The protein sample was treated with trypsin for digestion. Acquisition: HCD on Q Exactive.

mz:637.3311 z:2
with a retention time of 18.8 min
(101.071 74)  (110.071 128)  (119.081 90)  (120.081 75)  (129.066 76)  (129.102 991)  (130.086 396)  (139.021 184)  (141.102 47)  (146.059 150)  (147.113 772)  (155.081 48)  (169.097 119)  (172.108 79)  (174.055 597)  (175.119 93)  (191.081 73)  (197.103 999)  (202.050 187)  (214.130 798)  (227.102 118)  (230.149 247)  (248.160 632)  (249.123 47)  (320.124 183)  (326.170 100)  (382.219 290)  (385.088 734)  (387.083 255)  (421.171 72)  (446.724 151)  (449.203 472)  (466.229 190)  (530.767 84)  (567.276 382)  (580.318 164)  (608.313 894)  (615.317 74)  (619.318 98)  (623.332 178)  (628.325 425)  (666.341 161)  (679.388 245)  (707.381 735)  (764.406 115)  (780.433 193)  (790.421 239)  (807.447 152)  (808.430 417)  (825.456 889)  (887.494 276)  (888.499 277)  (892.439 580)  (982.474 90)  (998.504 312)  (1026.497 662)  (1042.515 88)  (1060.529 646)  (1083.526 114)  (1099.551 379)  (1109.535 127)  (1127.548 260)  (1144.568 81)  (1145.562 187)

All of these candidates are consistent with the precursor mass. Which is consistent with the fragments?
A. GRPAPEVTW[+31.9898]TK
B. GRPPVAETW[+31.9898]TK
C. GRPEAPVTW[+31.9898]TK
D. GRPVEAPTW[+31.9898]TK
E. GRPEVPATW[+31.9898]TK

Choice A, GRPAPEVTW[+31.9898]TK. Matched b and y fragment ions: 16 for A, 11 for B, 13 for C, 11 for D and 11 for E.

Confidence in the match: 0.90
Peak identities:
y1: 147.113
y2: 248.160
y3: 466.229
y4: 567.276
y5: 666.341
y7: 892.439
y7^2+: 446.724
y9: 1060.529
y9^2+: 530.767
b2: 214.130
b4: 382.219
b6: 608.313
b7: 707.381
b8: 808.430
b9: 1026.497
b10: 1127.548
y1-H2O: 129.102
y1-NH3: 130.086
y2-H2O: 230.149
y3-NH3: 449.203
y9-H2O: 1042.515
b2-NH3: 197.103
b8-H2O: 790.421
b10-H2O: 1109.535
a6: 580.318
a7: 679.388
a8: 780.433
a9: 998.504
a10: 1099.551
p-H2O^2+: 628.325
internal PA-CO: 141.102
internal PA: 169.097
internal PE: 227.102
internal TW[+31.9898]: 320.124
internal PEV: 326.170
internal TW[+31.9898]T: 421.171